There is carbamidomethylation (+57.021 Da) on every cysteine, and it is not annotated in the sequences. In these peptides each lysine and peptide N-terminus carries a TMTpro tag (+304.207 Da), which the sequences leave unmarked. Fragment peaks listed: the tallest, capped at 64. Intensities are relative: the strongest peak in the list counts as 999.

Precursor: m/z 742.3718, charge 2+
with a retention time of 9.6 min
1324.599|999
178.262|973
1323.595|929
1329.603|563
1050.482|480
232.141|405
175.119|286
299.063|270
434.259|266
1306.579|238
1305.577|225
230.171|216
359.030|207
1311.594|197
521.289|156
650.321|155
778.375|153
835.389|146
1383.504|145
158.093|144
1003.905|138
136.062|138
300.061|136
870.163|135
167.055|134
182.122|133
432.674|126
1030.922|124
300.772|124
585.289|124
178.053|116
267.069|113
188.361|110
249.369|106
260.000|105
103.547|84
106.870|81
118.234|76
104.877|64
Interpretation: ESQGGATSTEGR
Assignment confidence: 99%
Modified residues: only the fixed ones
Elemental formula: C52[13C]7H99N17[15N]2O25
Calculated monoisotopic mass: 1482.7235 Da
Precursor error: +3.7 ppm
Explained intensity: 22%
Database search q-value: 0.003
Species: Mus musculus
Marked peaks: 1050.482: y11, 232.141: y2, 175.119: y1, 434.259: b1, 521.289: b2, 778.375: y8, 835.389: y9, 158.093: y1-NH3

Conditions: This sample is of Mus musculus origin. The sample: material: heart. The proteins were cleaved with trypsin. Mass spectrometer: Orbitrap Fusion Lumos. Fragmentation method: HCD.